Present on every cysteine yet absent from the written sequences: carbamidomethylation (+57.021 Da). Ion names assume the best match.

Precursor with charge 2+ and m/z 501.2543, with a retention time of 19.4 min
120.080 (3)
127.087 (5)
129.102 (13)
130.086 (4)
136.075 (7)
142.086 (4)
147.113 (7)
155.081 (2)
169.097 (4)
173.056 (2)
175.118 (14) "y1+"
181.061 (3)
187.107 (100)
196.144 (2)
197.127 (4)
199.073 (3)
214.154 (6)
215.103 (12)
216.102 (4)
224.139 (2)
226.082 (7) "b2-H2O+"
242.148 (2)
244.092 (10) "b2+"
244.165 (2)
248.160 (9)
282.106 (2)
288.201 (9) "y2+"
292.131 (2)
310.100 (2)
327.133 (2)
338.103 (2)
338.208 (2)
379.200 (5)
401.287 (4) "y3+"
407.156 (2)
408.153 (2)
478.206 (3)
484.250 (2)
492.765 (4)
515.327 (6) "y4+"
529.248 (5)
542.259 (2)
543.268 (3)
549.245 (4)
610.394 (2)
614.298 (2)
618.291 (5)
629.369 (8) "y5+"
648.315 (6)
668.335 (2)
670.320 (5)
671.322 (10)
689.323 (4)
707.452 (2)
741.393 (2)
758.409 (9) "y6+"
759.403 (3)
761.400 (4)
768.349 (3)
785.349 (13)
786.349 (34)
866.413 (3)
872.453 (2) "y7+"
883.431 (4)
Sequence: ENENNLLR (0.99)
Theoretical neutral mass: 1000.4938 Da
Mass error: +0.3 ppm
Share of listed intensity explained: 17%
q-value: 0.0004
Protein match: Ataxin-2 homolog (atx-2, G5ED29)
Species: Caenorhabditis elegans
Residues whose order the peaks leave open: none

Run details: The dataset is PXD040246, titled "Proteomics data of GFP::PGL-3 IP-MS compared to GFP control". Species of origin: Caenorhabditis elegans. Sample details: material: embryos; treatment: heat stress (26 °C); extract: GFP-Trap immunoprecipitation. Proteins were subjected to digestion with trypsin. Instrument and fragmentation method: Orbitrap Exploris 480, HCD.